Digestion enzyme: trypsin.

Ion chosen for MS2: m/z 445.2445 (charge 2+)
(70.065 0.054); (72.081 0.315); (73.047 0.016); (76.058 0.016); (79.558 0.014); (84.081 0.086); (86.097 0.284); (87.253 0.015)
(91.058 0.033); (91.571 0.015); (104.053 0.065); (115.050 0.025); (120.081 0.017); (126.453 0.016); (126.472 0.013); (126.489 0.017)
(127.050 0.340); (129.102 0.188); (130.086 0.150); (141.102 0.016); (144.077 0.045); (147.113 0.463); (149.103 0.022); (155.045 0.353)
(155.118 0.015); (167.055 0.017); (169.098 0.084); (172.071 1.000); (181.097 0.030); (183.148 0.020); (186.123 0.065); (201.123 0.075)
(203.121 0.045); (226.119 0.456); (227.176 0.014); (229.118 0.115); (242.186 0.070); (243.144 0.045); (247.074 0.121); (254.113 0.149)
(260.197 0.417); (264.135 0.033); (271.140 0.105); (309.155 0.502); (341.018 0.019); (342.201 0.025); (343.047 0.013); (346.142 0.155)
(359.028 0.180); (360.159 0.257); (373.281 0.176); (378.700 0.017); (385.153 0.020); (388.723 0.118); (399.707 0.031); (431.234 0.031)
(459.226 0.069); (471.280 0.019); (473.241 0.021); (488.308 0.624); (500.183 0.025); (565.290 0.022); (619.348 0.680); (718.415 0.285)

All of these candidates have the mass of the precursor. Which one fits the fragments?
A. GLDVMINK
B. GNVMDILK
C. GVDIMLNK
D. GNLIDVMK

Option B, GNVMDILK. Matched b and y ions by option: 1 for A, 8 for B, 1 for C and 3 for D.

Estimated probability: 99%
Ions assigned: immonium V = 72.081; immonium K-NH3 = 84.081; immonium L/I = 86.097; immonium M = 104.053; y1-H2O = 129.102; y1-NH3 = 130.086; a2 = 144.077; y1 = 147.113; b2-NH3 = 155.045; b2 = 172.071; int DI-CO = 201.123; int IL = 227.176; int DI = 229.118; y2-H2O = 242.186; a3 = 243.144; int MD = 247.074; b3-NH3 = 254.113; y2 = 260.197; b3 = 271.140; int DIL = 342.201; int VMD = 346.142; int MDI = 360.159; y3 = 373.281; b4-NH3 = 385.153; int VMDI = 459.226; y4-NH3 = 471.280; int MDIL = 473.241; y4 = 488.308; b5-NH3 = 500.183; y5 = 619.348; y6 = 718.415